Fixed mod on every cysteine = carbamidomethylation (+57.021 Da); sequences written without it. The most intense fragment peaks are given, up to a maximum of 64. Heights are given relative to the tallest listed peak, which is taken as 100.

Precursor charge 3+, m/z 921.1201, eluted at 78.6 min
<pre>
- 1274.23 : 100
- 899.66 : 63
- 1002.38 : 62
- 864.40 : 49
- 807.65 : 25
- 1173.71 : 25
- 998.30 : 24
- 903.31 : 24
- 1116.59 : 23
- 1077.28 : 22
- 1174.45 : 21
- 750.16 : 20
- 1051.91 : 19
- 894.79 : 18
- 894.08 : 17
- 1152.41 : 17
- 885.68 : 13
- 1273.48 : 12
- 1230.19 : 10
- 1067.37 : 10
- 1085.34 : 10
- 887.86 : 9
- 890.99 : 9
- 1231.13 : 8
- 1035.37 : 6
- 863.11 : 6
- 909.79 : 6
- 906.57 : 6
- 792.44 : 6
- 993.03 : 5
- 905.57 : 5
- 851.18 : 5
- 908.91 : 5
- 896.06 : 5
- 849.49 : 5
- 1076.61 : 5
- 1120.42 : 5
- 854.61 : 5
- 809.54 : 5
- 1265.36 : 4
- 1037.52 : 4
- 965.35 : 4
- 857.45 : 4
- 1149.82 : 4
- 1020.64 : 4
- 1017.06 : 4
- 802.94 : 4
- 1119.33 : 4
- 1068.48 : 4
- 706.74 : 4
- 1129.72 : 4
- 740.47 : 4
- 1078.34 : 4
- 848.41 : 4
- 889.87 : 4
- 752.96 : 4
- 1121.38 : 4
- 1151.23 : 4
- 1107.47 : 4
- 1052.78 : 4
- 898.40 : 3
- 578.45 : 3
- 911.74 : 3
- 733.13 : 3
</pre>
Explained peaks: y23(2+) at 1274.23, y18(2+) at 1002.38, y8 at 864.40, b8-H2O at 903.31, y20(2+) at 1116.59, b20-H2O(2+) at 1077.28, y21(2+) at 1174.45, y14(2+) at 750.16, y19(2+) at 1051.91, b16(2+) at 885.68, b7-H2O at 740.47
Best hit: TLSLDEVYLIDSGAQ[Deamidated]YKDGTTDVTR
Reliability: moderate
Precursor neutral mass: 2760.338 Da

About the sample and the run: Source organism: Mus musculus. The protein sample was treated with trypsin for digestion. Which instrument and fragmentation? LTQ Orbitrap Elite and CID. Low-resolution MS/MS; allow 0.5 m/z on fragment masses.